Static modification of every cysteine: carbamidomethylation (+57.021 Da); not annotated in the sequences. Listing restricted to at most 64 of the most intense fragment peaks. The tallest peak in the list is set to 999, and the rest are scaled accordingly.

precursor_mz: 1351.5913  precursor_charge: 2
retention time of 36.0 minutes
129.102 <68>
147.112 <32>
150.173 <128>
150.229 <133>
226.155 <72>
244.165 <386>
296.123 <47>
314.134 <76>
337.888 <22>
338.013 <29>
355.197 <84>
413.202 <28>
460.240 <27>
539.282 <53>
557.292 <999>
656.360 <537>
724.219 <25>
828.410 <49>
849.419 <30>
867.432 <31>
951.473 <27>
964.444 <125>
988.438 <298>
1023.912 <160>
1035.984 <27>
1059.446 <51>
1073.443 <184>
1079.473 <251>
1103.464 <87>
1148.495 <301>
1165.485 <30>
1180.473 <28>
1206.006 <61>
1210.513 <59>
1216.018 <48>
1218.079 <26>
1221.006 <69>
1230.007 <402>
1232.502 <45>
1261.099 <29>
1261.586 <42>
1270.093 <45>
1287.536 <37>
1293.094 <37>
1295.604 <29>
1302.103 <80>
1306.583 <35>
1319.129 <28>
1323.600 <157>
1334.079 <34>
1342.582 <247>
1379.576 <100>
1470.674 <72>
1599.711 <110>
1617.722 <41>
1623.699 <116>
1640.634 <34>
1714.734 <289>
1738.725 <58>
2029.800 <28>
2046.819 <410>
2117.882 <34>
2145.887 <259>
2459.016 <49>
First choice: YKDSAQRDDMIFEDCGDVPSEPK
Conf.: very high, 98%
Elemental formula: C113H172N30O43S2; Calculated monoisotopic mass: 2701.1636 Da; Error: +1.6 ppm; Explained intensity: 87%; Backbone bonds with an ion: 17 of 22; From protein: Sodium/potassium-transporting ATPase subunit beta-1 (ATP1B1, P05026); Residues: 112-134; Order not shown by the fragments: Y1-K2, S4-R7, G16-D17
Peak identities: [(129.10, "y1-H2O"), (147.11, "y1"), (226.16, "y2-H2O"), (244.17, "y2"), (296.12, "internal PSE-H2O"), (314.13, "internal PSE"), (355.20, "y3-H2O"), (413.20, "internal VPSE"), (460.24, "y4"), (539.28, "y5-H2O"), (557.29, "y5"), (656.36, "y6"), (828.41, "y8"), (849.42, "b7"), (964.44, "b8"), (988.44, "y9"), (1023.91, "b17++"), (1073.44, "b18++"), (1079.47, "b9"), (1103.46, "y10"), (1148.50, "y20++"), (1165.49, "b20++"), (1206.01, "y21++"), (1210.51, "b10"), (1221.01, "b21-H2O++"), (1230.01, "b21++"), (1232.50, "y11"), (1295.60, "a11"), (1323.60, "b11"), (1342.58, "precursor-H2O++"), (1379.58, "y12"), (1470.67, "b12"), (1599.71, "b13"), (1623.70, "y14"), (1714.73, "b14"), (1738.73, "y15"), (2029.80, "b17-NH3"), (2046.82, "b17"), (2117.88, "a18"), (2145.89, "b18"), (2459.02, "b21")]

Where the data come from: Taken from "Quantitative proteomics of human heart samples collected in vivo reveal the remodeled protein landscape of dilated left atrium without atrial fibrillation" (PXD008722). Organism: Homo sapiens. The sample: material: right atrium biopsy; clinical group: mitral valve regurgitation; fraction: 12. Proteolysis was carried out with trypsin. Instrument and fragmentation method: Q Exactive, HCD.